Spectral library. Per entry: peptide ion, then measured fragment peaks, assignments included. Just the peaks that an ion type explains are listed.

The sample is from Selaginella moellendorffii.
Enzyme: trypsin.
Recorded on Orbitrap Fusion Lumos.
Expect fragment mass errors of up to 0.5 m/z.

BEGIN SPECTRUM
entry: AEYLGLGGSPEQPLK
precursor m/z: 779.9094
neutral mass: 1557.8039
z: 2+
357.3/161 (y3)
598.6/174 (y12^2+)
614.7/146 (y5)
619.6/129 (a6)
647.6/424 (b6)
680.4/337 (y13^2+)
711.7/585 (y6)
761.7/897 (b8)
770.8/408 (prec-H2O^2+)
798.7/286 (y7)
830.7/133 (b9-H2O)
848.6/247 (b9)
855.7/399 (y8)
912.7/1000 (y9)
913.6/424 (y9 isotope)
1082.8/421 (y11)
1083.8/359 (y11 isotope)
1184.8/188 (b12-H2O)
1202.8/313 (b12)
END SPECTRUM
P(correct): 99%

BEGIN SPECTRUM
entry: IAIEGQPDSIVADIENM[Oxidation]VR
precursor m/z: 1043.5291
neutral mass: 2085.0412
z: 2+
664.5/96 (y5)
892.7/193 (y7)
963.8/152 (y8)
1024.9/195 (b10)
1062.9/276 (y9)
1175.9/153 (y10)
1309.9/124 (b13)
1475.0/1000 (y13)
1476.1/342 (y13 isotope)
1603.1/106 (y14)
END SPECTRUM
P(correct): 99%

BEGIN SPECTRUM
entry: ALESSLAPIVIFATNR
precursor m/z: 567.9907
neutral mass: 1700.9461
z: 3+
289.2/70 (y2)
304.9/209 (y5^2+)
361.6/161 (y6^2+)
390.4/336 (y3)
391.4/77 (y3 isotope)
401.5/71 (b4)
461.3/463 (y4)
462.4/90 (y4 isotope)
470.4/89 (b5-H2O)
488.4/75 (b5)
491.6/436 (b10^2+)
515.8/111 (y9^2+)
539.0/96 (b11-H2O^2+)
548.1/823 (b11^2+)
590.4/68 (y5-H2O)
601.4/148 (b6)
608.4/1000 (y5)
609.5/425 (y5 isotope)
621.7/651 (b12^2+)
651.5/70 (y12^2+)
657.3/654 (b13^2+)
672.5/204 (b7)
686.1/69 (y13-H2O^2+)
707.7/204 (b14^2+)
721.6/255 (y6)
722.6/93 (y6 isotope)
759.9/299 (y14^2+)
882.7/149 (b9)
883.6/75 (b9 isotope)
981.8/307 (b10)
1094.9/159 (b11)
END SPECTRUM
P(correct): 99%